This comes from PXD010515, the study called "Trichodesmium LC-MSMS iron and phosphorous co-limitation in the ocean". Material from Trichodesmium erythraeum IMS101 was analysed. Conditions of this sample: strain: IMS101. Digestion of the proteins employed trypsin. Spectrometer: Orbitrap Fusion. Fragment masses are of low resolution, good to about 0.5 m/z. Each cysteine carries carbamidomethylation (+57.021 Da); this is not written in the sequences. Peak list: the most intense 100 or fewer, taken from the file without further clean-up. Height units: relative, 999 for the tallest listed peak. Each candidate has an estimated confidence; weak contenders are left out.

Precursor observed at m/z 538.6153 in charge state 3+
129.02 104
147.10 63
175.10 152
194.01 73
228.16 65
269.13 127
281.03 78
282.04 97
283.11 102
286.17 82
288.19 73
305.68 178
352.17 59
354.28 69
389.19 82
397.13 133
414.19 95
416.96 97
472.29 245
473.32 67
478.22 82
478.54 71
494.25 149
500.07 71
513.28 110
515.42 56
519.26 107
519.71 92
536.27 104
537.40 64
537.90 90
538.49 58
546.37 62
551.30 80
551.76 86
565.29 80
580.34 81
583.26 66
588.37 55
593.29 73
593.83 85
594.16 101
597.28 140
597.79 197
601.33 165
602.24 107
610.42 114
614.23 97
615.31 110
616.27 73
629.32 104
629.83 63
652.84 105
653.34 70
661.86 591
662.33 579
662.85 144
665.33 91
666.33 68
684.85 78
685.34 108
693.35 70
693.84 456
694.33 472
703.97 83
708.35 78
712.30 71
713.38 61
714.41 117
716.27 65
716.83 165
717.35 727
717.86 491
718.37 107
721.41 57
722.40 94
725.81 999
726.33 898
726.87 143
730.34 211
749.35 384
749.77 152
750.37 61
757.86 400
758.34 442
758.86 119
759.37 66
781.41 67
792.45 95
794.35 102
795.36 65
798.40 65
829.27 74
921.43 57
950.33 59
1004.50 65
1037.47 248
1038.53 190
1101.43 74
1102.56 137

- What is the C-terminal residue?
  R, arginine.

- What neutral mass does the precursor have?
  1612.824 Da, where the mass equals 3 times (m/z − 1.00728).

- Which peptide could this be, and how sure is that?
  VQERPPLEEM(ox)TLR
Estimated probability: 0.99

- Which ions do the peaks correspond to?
  y1 175.10 | y2 288.19 | y3 389.19 | y4 536.27 | y5 665.33 | y6 794.35 | y8 1004.50 | y9 1101.43 | y9++ 551.76 | y10++ 629.32 | y11++ 694.33 | y12++ 758.34 | b2 228.16 | b4 513.28 | b5 610.42 | b5++ 305.68 | b6++ 354.28 | y4-NH3 519.26 | b5-NH3 593.29 | y6 13C 795.36

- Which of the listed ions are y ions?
  y1, y2, y3, y4, y5, y6, y8, y9, y10, y11 and y12.

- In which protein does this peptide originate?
  Rho termination factor-like (Tery_0018, Q11AD2), residues 2 to 14.

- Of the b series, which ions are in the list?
  b2, b4, b5 and b6.